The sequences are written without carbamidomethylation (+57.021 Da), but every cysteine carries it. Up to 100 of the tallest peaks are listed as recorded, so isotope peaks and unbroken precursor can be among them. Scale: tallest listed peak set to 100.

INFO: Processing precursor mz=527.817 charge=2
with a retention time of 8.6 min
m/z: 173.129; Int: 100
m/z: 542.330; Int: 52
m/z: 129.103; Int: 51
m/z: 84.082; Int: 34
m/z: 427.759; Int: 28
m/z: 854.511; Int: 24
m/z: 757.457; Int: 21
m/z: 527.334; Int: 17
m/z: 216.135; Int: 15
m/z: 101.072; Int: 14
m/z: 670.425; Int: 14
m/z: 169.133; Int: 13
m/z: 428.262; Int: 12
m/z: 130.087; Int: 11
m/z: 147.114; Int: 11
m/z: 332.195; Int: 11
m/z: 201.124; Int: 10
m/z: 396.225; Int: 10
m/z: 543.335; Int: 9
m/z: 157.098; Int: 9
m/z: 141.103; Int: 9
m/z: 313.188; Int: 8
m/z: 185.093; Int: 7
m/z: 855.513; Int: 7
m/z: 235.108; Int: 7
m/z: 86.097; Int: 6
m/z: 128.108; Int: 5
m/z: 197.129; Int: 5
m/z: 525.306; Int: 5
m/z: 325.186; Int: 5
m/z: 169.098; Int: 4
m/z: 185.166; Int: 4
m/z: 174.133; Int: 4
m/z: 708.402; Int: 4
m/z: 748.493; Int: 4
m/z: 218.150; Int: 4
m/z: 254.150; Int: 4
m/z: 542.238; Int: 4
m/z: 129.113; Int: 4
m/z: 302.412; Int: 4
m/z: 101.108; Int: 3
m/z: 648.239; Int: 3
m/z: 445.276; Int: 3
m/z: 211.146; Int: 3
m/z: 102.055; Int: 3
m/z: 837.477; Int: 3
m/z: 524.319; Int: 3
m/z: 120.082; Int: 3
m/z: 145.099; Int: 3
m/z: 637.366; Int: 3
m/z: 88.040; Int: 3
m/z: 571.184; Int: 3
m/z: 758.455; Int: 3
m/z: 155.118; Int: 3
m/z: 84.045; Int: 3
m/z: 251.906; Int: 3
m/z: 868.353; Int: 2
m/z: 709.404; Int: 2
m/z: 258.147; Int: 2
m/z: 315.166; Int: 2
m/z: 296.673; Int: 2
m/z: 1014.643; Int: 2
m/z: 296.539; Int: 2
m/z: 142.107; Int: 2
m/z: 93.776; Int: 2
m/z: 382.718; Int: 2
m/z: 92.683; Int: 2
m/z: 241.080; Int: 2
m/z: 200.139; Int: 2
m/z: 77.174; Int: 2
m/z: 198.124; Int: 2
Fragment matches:
147.114 → y1 +K
218.150 → y2 +A
445.276 → y4 +NI
542.330 → y5 +P
854.511 → y8 +QAL
427.759 → y8^2
201.124 → b2 +LS
837.477 → b8
129.103 → y1-18
130.087 → y1-17
200.139 → y2-18
525.306 → y5-17
173.129 → a2
211.146 → int(LP)
313.188 → int(QAL)
325.186 → int(LPN)
396.225 → int(ALPN)
84.045 → immonium Q-17
84.082 → immonium K-17
86.097 → immonium L/I
101.072 → immonium Q
101.108 → immonium K
174.133 → a2 M+1
428.262 → y8^2 M+1
543.335 → y5 M+1
855.513 → y8 M+1
Best hit: LSQALPNIAK (probable)
Molecular formula: C47H83N13O14; Cleavages seen: 5 of 9; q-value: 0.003; Protein's organism: Plasmodium falciparum; Precursor neutral mass: 1053.619 Da; Stretches of unproven order: L1-S2, Q3-L5, N7-I8

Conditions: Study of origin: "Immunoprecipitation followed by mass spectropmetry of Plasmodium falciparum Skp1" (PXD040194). Biological source: Plasmodium falciparum 3D7. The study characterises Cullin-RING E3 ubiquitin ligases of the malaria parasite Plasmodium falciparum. Digested with trypsin. Which instrument and fragmentation? Q Exactive HF and HCD.